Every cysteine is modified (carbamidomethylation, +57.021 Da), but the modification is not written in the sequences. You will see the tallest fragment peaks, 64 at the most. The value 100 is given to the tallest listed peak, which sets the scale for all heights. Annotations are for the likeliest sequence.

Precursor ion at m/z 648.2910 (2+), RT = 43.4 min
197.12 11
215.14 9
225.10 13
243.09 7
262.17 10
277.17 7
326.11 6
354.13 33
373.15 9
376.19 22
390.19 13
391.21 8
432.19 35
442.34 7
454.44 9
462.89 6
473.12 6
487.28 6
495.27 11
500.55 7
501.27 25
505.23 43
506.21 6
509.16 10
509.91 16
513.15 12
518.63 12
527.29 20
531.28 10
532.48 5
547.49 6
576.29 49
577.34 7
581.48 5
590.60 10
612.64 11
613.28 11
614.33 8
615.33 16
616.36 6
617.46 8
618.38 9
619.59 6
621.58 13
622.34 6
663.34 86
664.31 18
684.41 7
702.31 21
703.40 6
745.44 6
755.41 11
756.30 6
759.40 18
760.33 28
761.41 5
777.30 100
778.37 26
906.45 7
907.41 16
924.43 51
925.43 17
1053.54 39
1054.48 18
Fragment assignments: 262.17 = y2, 376.19 = y3, 505.23 = y4, 576.29 = y5, 663.34 = y6, 777.30 = y7, 924.43 = y8, 462.89 = y8^2+, 1053.54 = y9, 527.29 = y9^2+, 243.09 = b2, 487.28 = y4-18, 760.33 = y7-17, 906.45 = y8-18, 907.41 = y8-17, 225.10 = b2-18, 354.13 = b3-18, 501.27 = b4-18, 615.33 = b5-18, 702.31 = b6-18, 215.14 = a2, 506.21 = y4 iso1, 577.34 = y5 iso1, 664.31 = y6 iso1, 761.41 = y7-17 iso1, 778.37 = y7 iso1, 925.43 = y8 iso1, 1054.48 = y9 iso1
Candidate: EIEFNSAENDK, probability 99%
Modifications: none | Calculated monoisotopic mass: 1294.5677 Da | Explained intensity: 67% | From protein: Helicase/UvrB N-terminal domain-containing protein (mhp331, Q600X2) | Organism: Mesomycoplasma hyopneumoniae | Measured neutral mass: 1294.567 Da | Residues the ladder does not order: E1-I2, D10-K11

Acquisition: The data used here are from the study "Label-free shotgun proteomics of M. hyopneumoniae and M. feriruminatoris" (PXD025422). The study covers Mesomycoplasma hyopneumoniae 232 and Mycoplasma feriruminatoris. The proteins underwent trypsin digestion. Mass spectrometer LTQ Orbitrap Velos, fragmentation CID. Fragment tolerance: 0.5 m/z.